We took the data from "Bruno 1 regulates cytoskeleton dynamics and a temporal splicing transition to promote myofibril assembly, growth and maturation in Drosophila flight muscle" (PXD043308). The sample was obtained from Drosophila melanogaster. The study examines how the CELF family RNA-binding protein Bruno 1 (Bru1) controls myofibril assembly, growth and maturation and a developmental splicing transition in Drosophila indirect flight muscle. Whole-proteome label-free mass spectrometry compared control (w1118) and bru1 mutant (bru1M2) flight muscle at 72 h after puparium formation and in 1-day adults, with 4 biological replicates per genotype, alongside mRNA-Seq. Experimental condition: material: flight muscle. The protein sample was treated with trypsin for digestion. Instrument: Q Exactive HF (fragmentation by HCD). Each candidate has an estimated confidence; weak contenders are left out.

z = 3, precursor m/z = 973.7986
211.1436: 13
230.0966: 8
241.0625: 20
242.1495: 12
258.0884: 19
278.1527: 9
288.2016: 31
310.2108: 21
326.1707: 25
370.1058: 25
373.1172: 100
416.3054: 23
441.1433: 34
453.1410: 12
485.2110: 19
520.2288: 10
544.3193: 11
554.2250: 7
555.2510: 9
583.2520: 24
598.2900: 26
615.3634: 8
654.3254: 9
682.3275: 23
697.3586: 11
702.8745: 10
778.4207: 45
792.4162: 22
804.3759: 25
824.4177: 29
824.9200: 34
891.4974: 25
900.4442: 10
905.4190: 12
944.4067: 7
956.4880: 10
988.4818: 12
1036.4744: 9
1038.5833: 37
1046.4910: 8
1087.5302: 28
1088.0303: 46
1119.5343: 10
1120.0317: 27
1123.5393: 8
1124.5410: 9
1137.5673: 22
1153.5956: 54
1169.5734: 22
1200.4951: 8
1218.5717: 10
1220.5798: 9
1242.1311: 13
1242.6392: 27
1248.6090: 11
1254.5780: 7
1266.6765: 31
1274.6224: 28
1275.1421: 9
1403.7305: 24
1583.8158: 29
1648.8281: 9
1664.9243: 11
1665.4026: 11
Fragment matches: 288.20 -> y2, 544.32 -> y5, 615.36 -> y6, 778.42 -> y7, 891.50 -> y8, 1038.58 -> y9, 1153.60 -> y10, 1266.68 -> y11, 1403.73 -> y12, 824.42 -> y14(2+), 988.48 -> y17(2+), 1119.53 -> y19(2+), 258.09 -> b2, 373.12 -> b3, 583.25 -> b5, 682.33 -> b6, 944.41 -> b8, 792.42 -> y14-64(2+), 956.49 -> y17-64(2+), 1087.53 -> y19-64(2+), 230.10 -> a2, 654.33 -> a6, 310.21 -> int(PLV), 326.17 -> int(DPL), 824.92 -> y14(2+)+i, 1088.03 -> y19-64(2+)+i
Best hit: C[Carbamidomethyl]PDPLVFDVNDPM[Oxidation]HLDFIYAAANLR (firm)
Mods: carbamidomethylation on C1 and oxidation on M13 | Bond coverage: 15 of 24 | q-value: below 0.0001 | Source protein: E1 ubiquitin-activating enzyme (Uba1, Q8T0L3) | Protein positions: 883-907